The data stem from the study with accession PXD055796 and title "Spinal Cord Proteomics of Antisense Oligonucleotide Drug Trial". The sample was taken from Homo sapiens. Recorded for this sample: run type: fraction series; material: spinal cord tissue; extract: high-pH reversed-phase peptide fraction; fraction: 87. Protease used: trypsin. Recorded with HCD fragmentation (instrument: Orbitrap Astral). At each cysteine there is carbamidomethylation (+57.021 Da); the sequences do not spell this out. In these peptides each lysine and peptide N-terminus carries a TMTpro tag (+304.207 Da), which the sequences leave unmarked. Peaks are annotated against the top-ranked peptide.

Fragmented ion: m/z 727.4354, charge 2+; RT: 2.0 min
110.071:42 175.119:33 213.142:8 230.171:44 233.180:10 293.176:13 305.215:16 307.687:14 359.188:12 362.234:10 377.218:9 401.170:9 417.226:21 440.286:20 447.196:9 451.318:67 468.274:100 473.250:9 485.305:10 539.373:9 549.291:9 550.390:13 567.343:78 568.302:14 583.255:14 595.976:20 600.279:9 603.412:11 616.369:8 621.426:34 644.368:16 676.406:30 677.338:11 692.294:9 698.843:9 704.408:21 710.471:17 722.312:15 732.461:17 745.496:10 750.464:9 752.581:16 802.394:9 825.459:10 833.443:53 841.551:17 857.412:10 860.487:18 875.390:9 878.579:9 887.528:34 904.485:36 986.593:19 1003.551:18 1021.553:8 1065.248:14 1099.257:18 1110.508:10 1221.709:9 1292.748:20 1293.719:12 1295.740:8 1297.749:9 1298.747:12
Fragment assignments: {"468.274": "b1", "567.343": "b2", "451.318": "y1", "833.443": "b4", "110.071": "Imm-H", "904.485": "b5", "621.426": "y3", "887.528": "y5", "676.406": "a3", "417.226": "b4++", "704.408": "b3", "440.286": "a1", "986.593": "y6", "1003.551": "b6", "732.461": "y4-H2O", "305.215": "intact tag", "550.390": "y2", "603.412": "y3-H2O", "750.464": "y4"}
Possible peptides: {"YVHEAVK": "near certain, 99%"}
Mods: only the fixed ones; Formula: C55[13C]14H110N12[15N]4O17; Mass error: -1.6 ppm; Explained intensity: 53%; Source protein: Plectin (PLEC, Q15149); Taxon: Homo sapiens; Residues whose order the peaks leave open: none